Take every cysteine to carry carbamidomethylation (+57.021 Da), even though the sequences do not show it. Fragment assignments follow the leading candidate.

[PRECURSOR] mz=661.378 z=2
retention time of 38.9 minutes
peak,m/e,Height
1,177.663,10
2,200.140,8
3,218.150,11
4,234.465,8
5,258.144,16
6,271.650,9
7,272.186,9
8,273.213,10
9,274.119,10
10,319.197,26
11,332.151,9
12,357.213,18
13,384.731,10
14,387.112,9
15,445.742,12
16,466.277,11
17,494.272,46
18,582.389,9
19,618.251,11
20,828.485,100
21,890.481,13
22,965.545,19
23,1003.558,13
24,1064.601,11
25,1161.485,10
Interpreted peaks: 218.150: y2 | 319.197: y3 | 828.485: y8 | 965.545: y9 | 1064.601: y10 | 258.144: b2 | 357.213: b3 | 494.272: b4 | 890.481: b8 | 445.742: b8(2+) | 1003.558: b9 | 200.140: y2-H2O | 466.277: a4
ID: KEVHPGELITAK (confidence 99%)
Mods: none
Elemental formula: C59H100N16O18
Monoisotopic mass: 1320.7402 Da
Bond coverage: 6 of 11
From protein: 3-isopropylmalate dehydratase large subunit (leuC, O67078)

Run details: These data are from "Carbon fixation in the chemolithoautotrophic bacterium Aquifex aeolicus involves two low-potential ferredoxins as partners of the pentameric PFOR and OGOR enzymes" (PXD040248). Taxon: Aquifex aeolicus. The protease used was trypsin. Mass spectrometer: Q Exactive. Fragmentation method: HCD.